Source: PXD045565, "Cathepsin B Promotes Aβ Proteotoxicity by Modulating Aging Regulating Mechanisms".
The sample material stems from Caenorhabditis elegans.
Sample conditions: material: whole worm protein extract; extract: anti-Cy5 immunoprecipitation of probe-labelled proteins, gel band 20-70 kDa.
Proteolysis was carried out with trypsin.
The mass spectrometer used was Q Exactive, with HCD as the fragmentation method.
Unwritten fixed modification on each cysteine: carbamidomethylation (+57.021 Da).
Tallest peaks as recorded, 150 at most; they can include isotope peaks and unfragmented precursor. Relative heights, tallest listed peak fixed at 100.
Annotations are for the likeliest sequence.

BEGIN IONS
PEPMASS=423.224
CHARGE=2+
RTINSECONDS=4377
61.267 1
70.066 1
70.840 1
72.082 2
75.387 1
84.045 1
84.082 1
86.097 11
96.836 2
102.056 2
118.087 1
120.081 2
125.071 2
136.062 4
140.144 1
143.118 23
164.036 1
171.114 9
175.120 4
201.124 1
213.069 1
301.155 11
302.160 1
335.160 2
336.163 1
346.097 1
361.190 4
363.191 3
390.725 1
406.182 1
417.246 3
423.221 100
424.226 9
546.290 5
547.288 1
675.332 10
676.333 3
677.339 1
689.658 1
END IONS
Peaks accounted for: 72.08 -> imm. V, 84.05 -> imm. E-H2O, 86.10 -> imm. L/I, 102.06 -> imm. E, 143.12 -> a2, 171.11 -> b2, 175.12 -> y1, 417.25 -> y3, 423.22 -> precursor²⁺, 546.29 -> y4, 547.29 -> y4 M+1, 675.33 -> y5, 676.33 -> y5 M+1, 677.34 -> y5 M+2
ID: AVEELER
Posterior probability: 0.95
Modifications: none; Theoretical neutral mass: 844.4290 Da; Intensity explained: 77%; Bonds covered: 4 of 6; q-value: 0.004; Protein match: Non-centrosomal microtubule array protein 1 (noca-1, G5EEK3); Protein's organism: Caenorhabditis elegans